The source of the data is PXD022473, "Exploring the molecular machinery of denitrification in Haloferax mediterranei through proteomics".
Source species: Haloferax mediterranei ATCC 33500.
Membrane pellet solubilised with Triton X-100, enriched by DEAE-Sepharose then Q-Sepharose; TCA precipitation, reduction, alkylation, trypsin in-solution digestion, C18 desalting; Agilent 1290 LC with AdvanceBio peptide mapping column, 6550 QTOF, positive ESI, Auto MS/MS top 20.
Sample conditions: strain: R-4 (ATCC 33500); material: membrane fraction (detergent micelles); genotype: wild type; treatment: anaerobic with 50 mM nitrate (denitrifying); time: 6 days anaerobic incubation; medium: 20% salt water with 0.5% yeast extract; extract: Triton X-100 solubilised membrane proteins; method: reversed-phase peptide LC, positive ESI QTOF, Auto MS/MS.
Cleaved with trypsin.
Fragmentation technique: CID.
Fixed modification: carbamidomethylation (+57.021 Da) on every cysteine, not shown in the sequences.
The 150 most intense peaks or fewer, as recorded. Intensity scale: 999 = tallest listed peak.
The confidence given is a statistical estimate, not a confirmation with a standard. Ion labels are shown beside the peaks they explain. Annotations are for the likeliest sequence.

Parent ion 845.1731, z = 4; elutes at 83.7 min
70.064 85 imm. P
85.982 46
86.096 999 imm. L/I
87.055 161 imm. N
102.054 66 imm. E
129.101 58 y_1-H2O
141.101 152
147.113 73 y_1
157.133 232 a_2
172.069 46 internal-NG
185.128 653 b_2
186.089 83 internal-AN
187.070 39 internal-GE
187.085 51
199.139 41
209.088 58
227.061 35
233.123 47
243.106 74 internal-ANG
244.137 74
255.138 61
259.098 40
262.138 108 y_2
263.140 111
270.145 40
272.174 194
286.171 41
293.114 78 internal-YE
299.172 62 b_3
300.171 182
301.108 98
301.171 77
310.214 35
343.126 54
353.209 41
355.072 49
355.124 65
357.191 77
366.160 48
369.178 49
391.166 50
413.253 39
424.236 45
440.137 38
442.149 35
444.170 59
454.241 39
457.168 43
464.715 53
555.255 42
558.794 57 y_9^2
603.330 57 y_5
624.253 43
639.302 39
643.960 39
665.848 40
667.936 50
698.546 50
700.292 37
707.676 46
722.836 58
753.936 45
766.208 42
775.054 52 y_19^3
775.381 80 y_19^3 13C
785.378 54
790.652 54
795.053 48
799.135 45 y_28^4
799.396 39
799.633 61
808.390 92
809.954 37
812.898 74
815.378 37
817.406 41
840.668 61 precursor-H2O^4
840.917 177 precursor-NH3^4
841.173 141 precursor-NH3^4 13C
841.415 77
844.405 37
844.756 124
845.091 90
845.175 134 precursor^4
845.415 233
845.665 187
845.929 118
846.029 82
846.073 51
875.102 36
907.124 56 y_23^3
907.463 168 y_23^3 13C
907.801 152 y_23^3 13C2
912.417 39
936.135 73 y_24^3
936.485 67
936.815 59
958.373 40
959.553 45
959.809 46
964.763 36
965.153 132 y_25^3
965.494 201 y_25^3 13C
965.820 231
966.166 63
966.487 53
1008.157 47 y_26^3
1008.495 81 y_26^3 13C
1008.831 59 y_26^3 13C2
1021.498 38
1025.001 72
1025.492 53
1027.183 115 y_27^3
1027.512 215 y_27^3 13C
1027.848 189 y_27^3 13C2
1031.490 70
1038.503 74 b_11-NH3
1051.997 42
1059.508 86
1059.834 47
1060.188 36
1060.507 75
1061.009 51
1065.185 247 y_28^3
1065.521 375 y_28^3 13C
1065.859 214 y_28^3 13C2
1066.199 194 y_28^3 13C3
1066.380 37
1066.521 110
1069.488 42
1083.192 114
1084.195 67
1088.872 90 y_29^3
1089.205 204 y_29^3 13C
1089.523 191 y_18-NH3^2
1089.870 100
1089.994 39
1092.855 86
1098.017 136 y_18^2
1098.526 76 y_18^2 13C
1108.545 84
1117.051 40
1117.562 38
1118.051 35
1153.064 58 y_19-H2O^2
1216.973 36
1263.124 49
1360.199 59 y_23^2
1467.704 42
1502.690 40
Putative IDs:
- IANGESSPVTVKPYELEQFGDLERDEIVDK	fairly confident, 90%
PTMs: none
Formula: C148H233N37O53
Calculated mass: 3376.6674 Da
Matched intensity: 52%
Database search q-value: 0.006